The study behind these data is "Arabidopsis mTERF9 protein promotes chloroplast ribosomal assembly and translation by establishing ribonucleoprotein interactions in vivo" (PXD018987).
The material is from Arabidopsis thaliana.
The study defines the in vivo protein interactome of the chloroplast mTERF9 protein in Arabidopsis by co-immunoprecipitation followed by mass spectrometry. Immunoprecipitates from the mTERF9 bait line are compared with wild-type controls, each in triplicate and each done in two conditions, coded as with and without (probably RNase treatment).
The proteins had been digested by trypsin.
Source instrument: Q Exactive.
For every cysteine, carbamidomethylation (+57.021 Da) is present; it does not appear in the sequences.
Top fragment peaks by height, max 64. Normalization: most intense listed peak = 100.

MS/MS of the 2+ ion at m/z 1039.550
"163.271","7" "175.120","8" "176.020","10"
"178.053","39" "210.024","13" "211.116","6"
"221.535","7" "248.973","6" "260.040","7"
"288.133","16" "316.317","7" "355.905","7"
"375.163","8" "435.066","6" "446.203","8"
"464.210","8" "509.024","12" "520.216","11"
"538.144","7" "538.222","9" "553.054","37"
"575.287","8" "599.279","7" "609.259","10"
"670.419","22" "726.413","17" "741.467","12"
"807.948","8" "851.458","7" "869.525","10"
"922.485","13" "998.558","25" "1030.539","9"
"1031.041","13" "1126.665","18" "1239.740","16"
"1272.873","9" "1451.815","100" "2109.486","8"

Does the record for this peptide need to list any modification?
None.

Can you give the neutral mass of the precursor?
Subtract 1.00728 from the m/z and multiply the result by 2: 2077.085 Da.

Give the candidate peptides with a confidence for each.
FSAASYPDLKEQAPVSVLR (99%)

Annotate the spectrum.
y1 at 175.120 | b3-H2O at 288.133 | b5-H2O at 446.203 | b5 at 464.210 | b6-H2O at 609.259 | y6 at 670.419 | y13++ at 726.413 | y7 at 741.467 | y14++ at 807.948 | y15++ at 851.458 | y8 at 869.525 | y17++ at 922.485 | y9 at 998.558 | precursor-H2O++ at 1030.539 | precursor-NH3++ at 1031.041 | y10 at 1126.665 | y11 at 1239.740 | y13 at 1451.815